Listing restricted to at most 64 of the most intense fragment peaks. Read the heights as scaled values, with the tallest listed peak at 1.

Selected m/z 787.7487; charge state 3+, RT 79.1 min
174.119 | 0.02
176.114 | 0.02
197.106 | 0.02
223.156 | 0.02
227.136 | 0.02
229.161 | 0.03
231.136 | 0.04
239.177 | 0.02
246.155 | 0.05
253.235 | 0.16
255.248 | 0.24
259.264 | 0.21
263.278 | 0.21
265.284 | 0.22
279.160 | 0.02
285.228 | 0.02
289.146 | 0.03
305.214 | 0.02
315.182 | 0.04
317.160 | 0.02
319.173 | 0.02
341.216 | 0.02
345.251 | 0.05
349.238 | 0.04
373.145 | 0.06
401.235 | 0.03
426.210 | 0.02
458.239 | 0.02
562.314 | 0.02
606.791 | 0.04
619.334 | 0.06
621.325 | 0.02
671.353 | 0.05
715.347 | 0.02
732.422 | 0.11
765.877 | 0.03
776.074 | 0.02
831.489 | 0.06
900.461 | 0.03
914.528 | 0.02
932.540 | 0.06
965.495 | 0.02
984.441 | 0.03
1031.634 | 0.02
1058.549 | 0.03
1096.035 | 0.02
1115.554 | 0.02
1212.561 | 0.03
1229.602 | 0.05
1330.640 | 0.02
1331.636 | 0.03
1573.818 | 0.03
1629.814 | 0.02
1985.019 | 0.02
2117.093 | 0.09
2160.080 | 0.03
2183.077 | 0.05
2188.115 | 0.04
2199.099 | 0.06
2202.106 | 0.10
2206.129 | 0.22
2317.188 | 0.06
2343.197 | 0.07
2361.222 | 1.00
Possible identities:
1. (+304.21)-AGEGLVTVTPTTGSDGRPDAR	very high, 99%
Chemical formula: C92[13C]7H166N28[15N]2O36
Monoisotopic mass: 2360.2257 Da
Precursor mass error: -0.6 ppm
Intensity explained: 42%
Bonds covered: 10 of 20
Residues the ladder does not order: A1-E3, P10-D15, G16-R17, P18-D19, A20-R21
Ion assignments: y2 at 246.155; intact tag at 305.214; y4 at 458.239; b3 at 562.314; y12-NH3 2+ at 606.791; b4 at 619.334; y6 at 671.353; y14 2+ at 715.347; b5 at 732.422; y15 2+ at 765.877; b6 at 831.489; y18 2+ at 900.461; b7-H2O at 914.528; b7 at 932.540; b19 2+ at 1058.549; y12-NH3 at 1212.561; y12 at 1229.602; y13 at 1330.640; y13 isotope at 1331.636; y16 at 1629.814; precursor at 2361.222

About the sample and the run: The sample under study is from Cricetulus griseus. Conditions of this sample: run type: fraction series; strain: CHO-K1 GS; material: cells; extract: tryptic peptides, high pH reversed-phase fraction; fraction: fraction 2. enzyme=trypsin. Spectra from timsTOF Pro.